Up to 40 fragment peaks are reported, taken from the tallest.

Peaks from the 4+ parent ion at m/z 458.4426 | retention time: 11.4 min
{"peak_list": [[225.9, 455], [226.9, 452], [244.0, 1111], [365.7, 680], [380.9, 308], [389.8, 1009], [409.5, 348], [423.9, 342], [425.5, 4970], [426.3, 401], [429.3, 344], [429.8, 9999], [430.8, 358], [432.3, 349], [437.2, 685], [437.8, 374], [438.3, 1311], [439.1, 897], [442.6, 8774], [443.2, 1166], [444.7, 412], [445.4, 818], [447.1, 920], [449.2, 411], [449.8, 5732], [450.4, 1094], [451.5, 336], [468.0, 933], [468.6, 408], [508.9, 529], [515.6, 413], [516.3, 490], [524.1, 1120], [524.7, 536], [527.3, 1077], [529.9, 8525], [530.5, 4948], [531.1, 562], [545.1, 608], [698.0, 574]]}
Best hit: DQWDKQHDM(ox)GHMMR
Conf.: leaning, 80%
Not ruled out: DQWDKQHDMGHM(ox)MR (doubtful, 5%); DQWDKQHDMGHMM(ox)R (doubtful, 5%)
Too few site-determining ions to place the modification firmly.
From protein: Fibronectin (FN1, P02751); Location: 482-495; Taxon: Homo sapiens
Annotation (top candidate): 429.8 = y10+++ or b3 | 529.9 = y12+++ | 438.3 = y7-H2O++ | 244.0 = b2 | 527.3 = b8++ | 389.8 = y6++ | 468.0 = y11+++ | 447.1 = y7++ | 437.2 = y3 | 545.1 = b4 | 515.6 = y8++

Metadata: Organism: Homo sapiens. Enzyme: trypsin. Note that the instrument was LTQ Orbitrap Velos. Fragment m/z values are accurate only to about 0.5.